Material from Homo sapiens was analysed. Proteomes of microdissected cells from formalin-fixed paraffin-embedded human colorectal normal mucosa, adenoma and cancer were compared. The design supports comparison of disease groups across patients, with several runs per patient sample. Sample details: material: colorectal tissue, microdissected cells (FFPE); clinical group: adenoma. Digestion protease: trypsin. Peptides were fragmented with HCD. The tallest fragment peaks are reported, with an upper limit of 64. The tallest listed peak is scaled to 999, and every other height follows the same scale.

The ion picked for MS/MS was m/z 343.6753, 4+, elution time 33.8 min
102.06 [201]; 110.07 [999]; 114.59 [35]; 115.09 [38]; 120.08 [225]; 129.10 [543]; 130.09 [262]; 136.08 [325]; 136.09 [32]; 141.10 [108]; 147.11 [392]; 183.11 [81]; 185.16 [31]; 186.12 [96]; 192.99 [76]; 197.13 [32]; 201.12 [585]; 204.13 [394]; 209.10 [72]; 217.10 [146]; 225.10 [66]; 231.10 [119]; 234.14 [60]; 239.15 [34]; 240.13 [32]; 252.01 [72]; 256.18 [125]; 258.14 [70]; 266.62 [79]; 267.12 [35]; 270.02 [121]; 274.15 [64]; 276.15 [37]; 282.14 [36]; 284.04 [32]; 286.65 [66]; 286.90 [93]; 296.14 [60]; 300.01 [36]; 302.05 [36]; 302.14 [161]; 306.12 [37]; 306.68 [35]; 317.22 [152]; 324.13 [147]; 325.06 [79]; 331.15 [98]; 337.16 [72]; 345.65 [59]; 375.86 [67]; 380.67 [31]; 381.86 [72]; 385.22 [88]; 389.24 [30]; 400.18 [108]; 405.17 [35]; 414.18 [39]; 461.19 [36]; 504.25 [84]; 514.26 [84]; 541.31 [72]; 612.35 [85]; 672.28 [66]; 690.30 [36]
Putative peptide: DLHADHAASHIGK (confident, 99%)
Modifications: none | Bonds covered: 7 of 12 | Neutral mass: 1370.672 Da
Fragment ions: {"147.11": "y1", "204.13": "y2", "317.22": "y3", "541.31": "y5", "612.35": "y6", "306.68": "y6^2", "274.15": "y8^3", "381.86": "y11^3", "286.65": "y11^4", "380.67": "b7^2", "129.10": "y1-H2O", "130.09": "y1-NH3", "186.12": "y2-H2O", "201.12": "a2", "209.10": "int HA", "225.10": "int SH", "296.14": "int ASH", "324.13": "int HAD", "461.19": "int HADH", "110.07": "immonium H", "286.90": "y11^4+i"}